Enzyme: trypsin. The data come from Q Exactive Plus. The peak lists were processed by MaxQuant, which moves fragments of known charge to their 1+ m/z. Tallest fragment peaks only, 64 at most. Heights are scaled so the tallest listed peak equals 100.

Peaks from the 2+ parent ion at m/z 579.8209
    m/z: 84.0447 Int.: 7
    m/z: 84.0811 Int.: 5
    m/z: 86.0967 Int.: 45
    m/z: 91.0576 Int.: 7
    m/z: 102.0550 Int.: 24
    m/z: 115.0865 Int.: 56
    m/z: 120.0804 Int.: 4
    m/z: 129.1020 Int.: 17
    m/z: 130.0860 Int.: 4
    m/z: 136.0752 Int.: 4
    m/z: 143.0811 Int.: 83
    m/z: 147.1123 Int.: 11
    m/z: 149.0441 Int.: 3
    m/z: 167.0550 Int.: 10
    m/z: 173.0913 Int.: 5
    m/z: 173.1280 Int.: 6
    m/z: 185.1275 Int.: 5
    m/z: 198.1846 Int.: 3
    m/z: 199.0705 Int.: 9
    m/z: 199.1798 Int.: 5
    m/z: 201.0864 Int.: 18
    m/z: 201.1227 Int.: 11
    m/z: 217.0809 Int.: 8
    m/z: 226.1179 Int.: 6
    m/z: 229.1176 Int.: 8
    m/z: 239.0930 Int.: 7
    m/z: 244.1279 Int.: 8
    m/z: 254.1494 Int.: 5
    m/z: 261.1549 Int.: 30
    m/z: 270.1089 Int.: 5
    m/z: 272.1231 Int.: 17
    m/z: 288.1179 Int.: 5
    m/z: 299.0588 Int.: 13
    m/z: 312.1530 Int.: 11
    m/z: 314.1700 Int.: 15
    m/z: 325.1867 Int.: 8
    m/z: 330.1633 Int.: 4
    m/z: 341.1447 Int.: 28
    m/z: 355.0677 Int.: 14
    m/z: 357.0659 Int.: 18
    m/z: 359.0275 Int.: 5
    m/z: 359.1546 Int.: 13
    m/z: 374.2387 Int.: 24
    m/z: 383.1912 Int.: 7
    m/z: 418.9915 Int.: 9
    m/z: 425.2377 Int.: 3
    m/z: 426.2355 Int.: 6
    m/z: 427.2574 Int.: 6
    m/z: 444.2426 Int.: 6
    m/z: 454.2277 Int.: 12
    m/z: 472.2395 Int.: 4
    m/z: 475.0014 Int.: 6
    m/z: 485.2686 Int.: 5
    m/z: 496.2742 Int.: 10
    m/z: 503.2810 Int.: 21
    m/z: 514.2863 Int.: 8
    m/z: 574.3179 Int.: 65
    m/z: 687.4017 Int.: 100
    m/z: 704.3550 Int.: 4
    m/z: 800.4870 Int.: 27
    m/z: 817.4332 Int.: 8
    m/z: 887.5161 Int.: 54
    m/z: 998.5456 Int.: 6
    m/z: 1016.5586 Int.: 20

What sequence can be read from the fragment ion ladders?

The precursor at m/z 579.8209 with charge 2+ has a neutral mass of 1157.627 Da.

y series | from C-terminus | start H2O + H+ (19.018):
y1 147.1123: +128.0945 = K
y2 261.1549: +114.0426 = N
y3 374.2387: +113.0838 = L/I
y4 503.2810: +129.0423 = E
y5 574.3179: +71.0369 = A
y6 687.4017: +113.0838 = L/I
y7 800.4870: +113.0853 = L/I
y8 887.5161: +87.0291 = S
y9 1016.5586: +129.0425 = E
Difference between MH+ and the last y ion: 142.08 = tentatively A + A

From the N-terminus, the b series, with one proton (1.007) as its origin:
b2 143.0811: +142.0738 = tentatively A + A
b3 272.1231: +129.0420 = E
b4 359.1546: +87.0315 = S
b5 472.2395: +113.0849 = L/I

Combined: [142.0738 Da]ESLLAELNK. These steps give only the mass of each gap. Leu and Ile weigh the same, so both are written L.

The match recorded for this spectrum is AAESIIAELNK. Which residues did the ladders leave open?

- AA: calculated 142.074, observed 142.0738
Whole peptide: calculated 1157.629 Da, measured 1157.627.

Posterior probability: 99%
Fragment assignments: {"84.0447": "imm(E-H2O)", "84.0811": "imm(K-NH3)", "86.0967": "imm(L/I)", "102.0550": "imm(E)", "115.0865": "a2+", "129.1020": "y1-H2O+", "130.0860": "y1-NH3+", "143.0811": "b2+", "147.1123": "y1+", "173.0913": "int AE-CO", "173.1280": "int SI-CO", "185.1275": "int IA", "199.0705": "int ES-H2O", "201.0864": "int AE", "201.1227": "int SI", "217.0809": "int ES", "244.1279": "a3+", "261.1549": "y2+", "270.1089": "int AES-H2O", "272.1231": "b3+", "288.1179": "int AES", "312.1530": "int ESI-H2O", "314.1700": "int IAE", "330.1633": "int ESI", "341.1447": "b4-H2O+", "359.1546": "b4+", "374.2387": "y3+", "444.2426": "a5+", "454.2277": "b5-H2O+", "472.2395": "b5+", "485.2686": "y4-H2O+", "503.2810": "y4+", "574.3179": "y5+", "687.4017": "y6+", "800.4870": "y7+", "887.5161": "y8+", "998.5456": "y9-H2O+", "1016.5586": "y9+"}